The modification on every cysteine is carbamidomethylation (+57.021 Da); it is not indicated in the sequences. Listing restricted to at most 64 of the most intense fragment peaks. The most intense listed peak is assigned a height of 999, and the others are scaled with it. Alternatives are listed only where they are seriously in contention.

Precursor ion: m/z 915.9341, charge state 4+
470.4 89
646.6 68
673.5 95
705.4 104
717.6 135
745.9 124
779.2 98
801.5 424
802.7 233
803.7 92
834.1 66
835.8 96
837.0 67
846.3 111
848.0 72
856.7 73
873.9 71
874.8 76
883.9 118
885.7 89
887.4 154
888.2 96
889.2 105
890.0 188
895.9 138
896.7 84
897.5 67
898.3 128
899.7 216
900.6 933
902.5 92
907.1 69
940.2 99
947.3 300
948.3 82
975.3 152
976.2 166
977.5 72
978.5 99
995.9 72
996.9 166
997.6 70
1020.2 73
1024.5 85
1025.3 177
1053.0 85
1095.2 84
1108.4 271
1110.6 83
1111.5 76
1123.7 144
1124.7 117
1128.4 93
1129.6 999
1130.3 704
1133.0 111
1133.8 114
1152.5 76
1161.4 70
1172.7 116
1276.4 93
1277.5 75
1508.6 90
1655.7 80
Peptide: unassigned

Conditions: In terms of species, the sample is from Homo sapiens. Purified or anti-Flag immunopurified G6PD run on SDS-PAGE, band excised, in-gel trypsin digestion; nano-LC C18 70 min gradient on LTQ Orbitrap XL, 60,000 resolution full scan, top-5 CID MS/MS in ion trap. Experimental condition: strain: HEK293T; material: Flag-immunopurified G6PD from cells; genotype: G6PD site-specific acetyl-lysine K408; extract: in-gel trypsin digest of G6PD band. Digested with trypsin. The experiment used CID for fragmentation. MS2 resolution: low (0.5 m/z tolerance).